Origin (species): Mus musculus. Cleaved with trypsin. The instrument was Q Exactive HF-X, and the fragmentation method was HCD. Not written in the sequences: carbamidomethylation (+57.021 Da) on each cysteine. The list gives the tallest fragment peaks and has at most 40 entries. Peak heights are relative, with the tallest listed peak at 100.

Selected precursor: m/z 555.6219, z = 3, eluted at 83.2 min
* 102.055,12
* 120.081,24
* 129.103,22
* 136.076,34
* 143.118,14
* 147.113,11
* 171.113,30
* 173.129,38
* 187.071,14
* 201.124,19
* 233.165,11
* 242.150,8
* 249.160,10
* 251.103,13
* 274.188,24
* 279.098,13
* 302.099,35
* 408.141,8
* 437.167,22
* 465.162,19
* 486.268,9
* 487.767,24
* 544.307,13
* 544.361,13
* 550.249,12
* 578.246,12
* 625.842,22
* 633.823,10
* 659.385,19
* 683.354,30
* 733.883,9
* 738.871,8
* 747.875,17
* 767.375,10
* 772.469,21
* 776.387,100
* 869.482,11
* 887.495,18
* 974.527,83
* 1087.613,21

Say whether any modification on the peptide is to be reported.
No.

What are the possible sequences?
IGEDYISDLDQLRK
ID confidence: 0.99
Competing matches: none in contention

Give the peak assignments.
y13++ = 776.387; y8 = 974.527; IS-CO internal = 173.129; GED internal = 302.099; immonium Y = 136.076; y11++ = 683.354; b2 = 171.113; y8++ = 487.767; y10++ = 625.842; y1-H2O = 129.103; y9 = 1087.613; y6 = 772.469; IS internal = 201.124; y5 = 659.385; GEDY internal = 465.162; y7 = 887.495; y12++ = 747.875; a2 = 143.118; GE internal = 187.071; y4 = 544.361; y9++ = 544.307; DY internal = 279.098; DY-CO internal = 251.103; a5 = 550.249; b5 = 578.246; immonium E = 102.055; y7-H2O = 869.482; y1 = 147.113; y13-H2O++ = 767.375; QL internal = 242.150; y12-H2O++ = 738.871; EDY internal = 408.141

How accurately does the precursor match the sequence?
Calculated m/z 555.6212 implies an error of +1.3 ppm.

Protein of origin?
Glycogen phosphorylase, muscle form (Pygm, Q9WUB3), residues 508 to 521.

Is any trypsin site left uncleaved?
missed=1; after R13.

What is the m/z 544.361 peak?
The signal at m/z 544.361 is annotated y4: the last 4 residues (QLRK), charge 1+.